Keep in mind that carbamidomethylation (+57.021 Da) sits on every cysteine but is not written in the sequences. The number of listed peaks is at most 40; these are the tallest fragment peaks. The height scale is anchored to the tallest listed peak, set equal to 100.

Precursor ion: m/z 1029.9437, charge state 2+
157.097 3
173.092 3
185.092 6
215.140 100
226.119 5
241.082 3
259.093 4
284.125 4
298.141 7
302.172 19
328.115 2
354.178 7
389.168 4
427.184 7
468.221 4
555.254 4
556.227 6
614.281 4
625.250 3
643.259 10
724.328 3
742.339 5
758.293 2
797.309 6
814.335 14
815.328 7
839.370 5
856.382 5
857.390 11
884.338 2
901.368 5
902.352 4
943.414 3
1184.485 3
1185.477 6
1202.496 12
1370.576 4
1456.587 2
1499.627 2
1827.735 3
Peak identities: y2 +PV at 215.140, y3 +S at 302.172, y8 at 857.390, b2 +AT at 173.092, b4 +ES at 389.168, b6 +PQ at 614.281, b7 +Q at 742.339, b8 +N at 856.382, b9 +S at 943.414, b12 +SGD at 1202.496, b14 +PA at 1370.576, b15 +E at 1499.627, b3-H2O at 284.125, b7-H2O at 724.328, b12-H2O at 1184.485, b12-NH3 at 1185.477, b18-NH3 at 1827.735, internal SP-CO at 157.097, internal SP at 185.092, internal PQ at 226.119, internal EE-H2O at 241.082, internal EE at 259.093, internal PAE at 298.141, internal PQQ at 354.178, internal PAEE at 427.184, internal PQQN at 468.221, internal PQQNS at 555.254, internal PAEEE at 556.227, internal PAEEES at 643.259
Peptide call: ATESPQQNSSGDPAEEESPV - 99%
Mods: none; Backbone bonds with an ion: 11 of 19; Source protein: Monocarboxylate transporter 1 (Slc16a1, G3IDS7); Residues: 475-494; Species: Cricetulus griseus; Precursor neutral mass: 2057.873 Da

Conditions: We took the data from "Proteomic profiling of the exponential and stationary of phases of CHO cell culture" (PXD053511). The biological source of the sample is Cricetulus griseus. A non-antibody-producing CHO-K1GS cell line was grown in shake flasks to compare the proteome of exponential and stationary growth phases. Cells were harvested at 96 h (exponential, n = 4 flasks) and at 168 h (stationary, n = 4 flasks) after seeding. The protease used was trypsin. The spectra come from Orbitrap Eclipse, and fragmentation was by HCD.